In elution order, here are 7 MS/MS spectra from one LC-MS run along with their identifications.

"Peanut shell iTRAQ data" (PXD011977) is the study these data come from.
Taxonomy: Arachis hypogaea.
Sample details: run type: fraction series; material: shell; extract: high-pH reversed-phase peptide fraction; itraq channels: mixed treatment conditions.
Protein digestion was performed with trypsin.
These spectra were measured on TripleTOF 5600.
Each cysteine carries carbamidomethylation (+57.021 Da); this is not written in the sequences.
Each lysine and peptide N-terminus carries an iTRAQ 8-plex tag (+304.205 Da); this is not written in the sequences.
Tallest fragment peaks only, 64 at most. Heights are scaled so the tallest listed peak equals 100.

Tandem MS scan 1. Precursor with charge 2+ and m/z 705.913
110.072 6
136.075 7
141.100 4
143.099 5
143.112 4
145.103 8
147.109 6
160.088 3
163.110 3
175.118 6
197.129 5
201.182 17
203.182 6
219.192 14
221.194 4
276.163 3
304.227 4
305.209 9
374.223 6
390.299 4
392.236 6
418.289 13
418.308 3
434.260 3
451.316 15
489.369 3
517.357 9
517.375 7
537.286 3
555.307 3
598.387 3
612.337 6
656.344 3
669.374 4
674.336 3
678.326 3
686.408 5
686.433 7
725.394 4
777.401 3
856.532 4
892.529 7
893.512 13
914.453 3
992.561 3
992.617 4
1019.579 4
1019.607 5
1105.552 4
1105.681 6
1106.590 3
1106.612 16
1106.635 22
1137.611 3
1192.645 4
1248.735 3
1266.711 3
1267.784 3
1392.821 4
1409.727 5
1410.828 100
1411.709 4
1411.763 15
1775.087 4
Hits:
- SYGLPVITTR - 90%
PTMs: only the fixed ones | Theoretical neutral mass: 1409.8185 Da | Matched intensity: 29% | Observed mass: 1409.811 Da
Identified fragments: 175.118 y1; 276.163 y2; 686.408 y6; 856.532 y8; 1019.579 y9; 555.307 b2; 612.337 b3; 1410.828 p; 136.075 imm Y

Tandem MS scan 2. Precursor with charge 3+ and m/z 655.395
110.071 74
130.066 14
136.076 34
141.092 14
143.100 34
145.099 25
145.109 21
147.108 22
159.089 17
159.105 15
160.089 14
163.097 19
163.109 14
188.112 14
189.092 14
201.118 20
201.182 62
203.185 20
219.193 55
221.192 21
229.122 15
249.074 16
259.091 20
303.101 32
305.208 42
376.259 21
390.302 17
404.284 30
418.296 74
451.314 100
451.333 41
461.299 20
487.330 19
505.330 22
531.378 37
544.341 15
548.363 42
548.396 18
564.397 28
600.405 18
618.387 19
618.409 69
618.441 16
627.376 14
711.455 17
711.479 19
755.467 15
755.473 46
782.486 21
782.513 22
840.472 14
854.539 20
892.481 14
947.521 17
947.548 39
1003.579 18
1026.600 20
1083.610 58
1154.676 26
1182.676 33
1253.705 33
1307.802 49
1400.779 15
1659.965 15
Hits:
- VTLHVGDGVAFLK - 99%
PTMs: only the fixed ones | Theoretical neutral mass: 1963.1716 Da | Matched intensity: 36% | Observed mass: 1963.163 Da
Identified fragments: 451.314 y1; 564.397 y2; 711.479 y3; 782.513 y4; 404.284 b1; 505.330 b2; 618.409 b3; 755.473 b4; 854.539 b5; 1026.600 b7; 1083.610 b8; 1182.676 b9; 1253.705 b10; 1400.779 b11; 600.405 b3-H2O; 1154.676 a9; 110.071 imm H

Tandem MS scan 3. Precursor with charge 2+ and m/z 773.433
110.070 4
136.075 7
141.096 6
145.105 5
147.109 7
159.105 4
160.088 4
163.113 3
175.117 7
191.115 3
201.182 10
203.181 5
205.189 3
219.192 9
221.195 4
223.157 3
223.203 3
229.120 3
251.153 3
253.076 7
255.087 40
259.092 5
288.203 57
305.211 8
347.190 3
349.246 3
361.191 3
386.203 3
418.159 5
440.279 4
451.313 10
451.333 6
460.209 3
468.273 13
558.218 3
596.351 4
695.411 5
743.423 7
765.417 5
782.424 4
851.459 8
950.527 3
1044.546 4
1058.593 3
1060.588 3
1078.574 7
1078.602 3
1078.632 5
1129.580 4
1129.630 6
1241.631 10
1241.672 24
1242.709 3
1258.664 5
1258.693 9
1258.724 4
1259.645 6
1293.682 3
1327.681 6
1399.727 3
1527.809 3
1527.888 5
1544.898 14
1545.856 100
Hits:
- YQVSYVVDLR - 99%
PTMs: only the fixed ones | Theoretical neutral mass: 1544.8505 Da | Matched intensity: 47% | Observed mass: 1544.851 Da
Identified fragments: 175.117 y1; 288.203 y2; 851.459 y7; 950.527 y8; 1078.602 y9; 468.273 b1; 695.411 b3; 782.424 b4; 1044.546 b6; 1258.664 b8; 386.203 y3-NH3; 1060.588 y9-H2O; 765.417 b4-NH3; 1241.631 b8-NH3; 440.279 a1; 1545.856 p; 136.075 imm Y; 305.211 tag ion

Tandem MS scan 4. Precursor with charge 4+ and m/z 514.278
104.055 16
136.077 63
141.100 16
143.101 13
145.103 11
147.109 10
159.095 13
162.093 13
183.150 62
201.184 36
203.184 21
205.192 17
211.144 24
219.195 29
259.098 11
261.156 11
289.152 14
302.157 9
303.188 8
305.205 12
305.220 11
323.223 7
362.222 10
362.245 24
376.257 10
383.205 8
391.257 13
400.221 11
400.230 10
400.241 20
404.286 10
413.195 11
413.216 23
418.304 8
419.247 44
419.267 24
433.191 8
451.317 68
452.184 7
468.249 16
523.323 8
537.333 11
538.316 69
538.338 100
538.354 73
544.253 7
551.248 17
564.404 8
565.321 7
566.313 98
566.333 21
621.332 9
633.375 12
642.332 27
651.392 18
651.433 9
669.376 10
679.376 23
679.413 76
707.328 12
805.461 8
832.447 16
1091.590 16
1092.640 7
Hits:
- GGFLPISDMYMSK - 99%
PTMs: only the fixed ones | Theoretical neutral mass: 2053.0838 Da | Matched intensity: 37% | Observed mass: 2053.083 Da
Identified fragments: 451.317 y1; 538.354 y2; 832.447 y4; 419.247 b2; 566.333 b3; 679.413 b4; 1091.590 b8; 651.392 y3-H2O; 391.257 a2; 538.338 a3; 104.055 imm M; 136.077 imm Y

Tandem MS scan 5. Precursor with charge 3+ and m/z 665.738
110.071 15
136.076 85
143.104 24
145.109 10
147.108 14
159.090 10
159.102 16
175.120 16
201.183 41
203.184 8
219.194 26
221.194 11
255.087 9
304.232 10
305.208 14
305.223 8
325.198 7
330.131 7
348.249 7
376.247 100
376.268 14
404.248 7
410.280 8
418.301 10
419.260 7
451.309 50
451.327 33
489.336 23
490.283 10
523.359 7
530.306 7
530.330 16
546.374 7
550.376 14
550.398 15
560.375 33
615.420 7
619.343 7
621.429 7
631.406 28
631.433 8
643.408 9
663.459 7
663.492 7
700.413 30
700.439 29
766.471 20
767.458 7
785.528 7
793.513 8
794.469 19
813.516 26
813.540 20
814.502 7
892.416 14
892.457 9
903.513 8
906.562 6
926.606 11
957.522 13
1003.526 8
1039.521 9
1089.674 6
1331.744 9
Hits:
- APGIGLLYNELVK - 99%
PTMs: only the fixed ones | Theoretical neutral mass: 1994.2026 Da | Matched intensity: 35% | Observed mass: 1994.192 Da
Identified fragments: 451.327 y1; 550.376 y2; 663.459 y3; 906.562 y5; 376.247 b1; 530.330 b3; 643.408 b4; 700.439 b5; 813.516 b6; 926.606 b7; 1089.674 b8; 348.249 a1; 615.420 a4; 785.528 a6; 136.076 imm Y

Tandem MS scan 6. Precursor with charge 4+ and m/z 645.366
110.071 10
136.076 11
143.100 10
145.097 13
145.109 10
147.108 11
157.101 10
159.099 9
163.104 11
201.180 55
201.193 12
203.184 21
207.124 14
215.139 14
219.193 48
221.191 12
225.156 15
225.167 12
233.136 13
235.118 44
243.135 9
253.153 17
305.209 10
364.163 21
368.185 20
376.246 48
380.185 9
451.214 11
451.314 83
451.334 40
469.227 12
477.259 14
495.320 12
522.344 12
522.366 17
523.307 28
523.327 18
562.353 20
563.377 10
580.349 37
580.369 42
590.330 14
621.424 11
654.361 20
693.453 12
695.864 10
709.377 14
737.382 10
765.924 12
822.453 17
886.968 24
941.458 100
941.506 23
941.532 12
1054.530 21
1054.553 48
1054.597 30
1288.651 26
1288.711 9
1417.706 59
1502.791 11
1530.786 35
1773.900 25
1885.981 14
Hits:
- AFMTADLPHELIELLEK - 99%
PTMs: only the fixed ones | Theoretical neutral mass: 2577.4338 Da | Matched intensity: 52% | Observed mass: 2577.435 Da
Identified fragments: 451.314 y1; 580.369 y2; 693.453 y3; 376.246 b1; 523.327 b2; 654.361 b3; 941.458 b6; 1054.553 b7; 1288.651 b9; 1417.706 b10; 1530.786 b11; 822.453 b12 2+; 886.968 b13 2+; 1885.981 b14; 562.353 y2-H2O; 737.382 b4-H2O; 495.320 a2; 1502.791 a11; 207.124 int. PH-CO; 215.139 int. EL-CO; 235.118 int. PH; 243.135 int. EL; 364.163 int. PHE; 590.330 int. PHELI; 110.071 imm H

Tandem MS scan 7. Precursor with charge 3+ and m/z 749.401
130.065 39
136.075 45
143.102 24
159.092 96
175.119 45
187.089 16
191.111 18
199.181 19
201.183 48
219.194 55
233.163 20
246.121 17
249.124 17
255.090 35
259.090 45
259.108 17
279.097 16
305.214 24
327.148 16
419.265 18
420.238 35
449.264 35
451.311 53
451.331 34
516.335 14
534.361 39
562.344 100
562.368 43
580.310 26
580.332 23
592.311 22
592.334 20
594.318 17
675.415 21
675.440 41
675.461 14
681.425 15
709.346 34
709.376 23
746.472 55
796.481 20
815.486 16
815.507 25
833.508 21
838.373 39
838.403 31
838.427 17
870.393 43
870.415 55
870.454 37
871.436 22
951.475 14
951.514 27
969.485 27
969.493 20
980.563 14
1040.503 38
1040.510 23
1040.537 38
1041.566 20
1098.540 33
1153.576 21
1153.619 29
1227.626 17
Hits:
- SGLIASWEFLEEYIER - 99%
PTMs: only the fixed ones | Theoretical neutral mass: 2245.1574 Da | Matched intensity: 34% | Observed mass: 2245.181 Da
Identified fragments: 175.119 y1; 580.310 y4; 709.346 y5; 838.403 y6; 951.475 y7; 1098.540 y8; 449.264 b2; 562.344 b3; 675.440 b4; 746.472 b5; 833.508 b6; 815.486 b6-H2O; 534.361 a3; 136.075 imm Y; 159.092 imm W; 305.214 tag ion